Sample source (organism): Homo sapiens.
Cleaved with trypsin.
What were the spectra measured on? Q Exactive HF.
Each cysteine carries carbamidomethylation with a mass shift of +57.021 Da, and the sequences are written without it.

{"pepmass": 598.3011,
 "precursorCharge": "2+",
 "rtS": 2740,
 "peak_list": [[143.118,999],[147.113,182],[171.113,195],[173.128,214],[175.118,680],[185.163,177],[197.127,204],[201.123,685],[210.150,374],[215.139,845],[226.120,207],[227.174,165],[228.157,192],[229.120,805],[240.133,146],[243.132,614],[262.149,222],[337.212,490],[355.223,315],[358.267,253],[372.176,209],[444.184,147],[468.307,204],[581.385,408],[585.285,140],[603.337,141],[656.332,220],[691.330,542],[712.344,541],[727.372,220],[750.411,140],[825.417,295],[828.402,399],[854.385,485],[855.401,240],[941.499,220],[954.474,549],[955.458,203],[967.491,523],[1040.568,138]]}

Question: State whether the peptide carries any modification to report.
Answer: Modifications to report: none.

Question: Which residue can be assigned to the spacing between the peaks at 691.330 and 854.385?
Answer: Observed difference: 163.055. Matching residue: tyrosine (Y). Residue mass: 163.063.

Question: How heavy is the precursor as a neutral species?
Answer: Using (m/z − 1.00728) × 2, the mass is 1194.588 Da.

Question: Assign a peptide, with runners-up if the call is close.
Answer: VELYGCLWR
Assignment confidence: firm, 99%
Also possible: nothing close

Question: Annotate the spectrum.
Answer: y(1)+ (175.118), a(2)+ (201.123), b(2)+ (229.120), y(5)+ (691.330), y(6)+ (854.385), y(7)+ (967.491)

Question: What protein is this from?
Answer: Epithelial discoidin domain-containing receptor 1 (DDR1, Q08345), residues 180 to 188.

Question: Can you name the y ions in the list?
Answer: y1, y5, y6 and y7.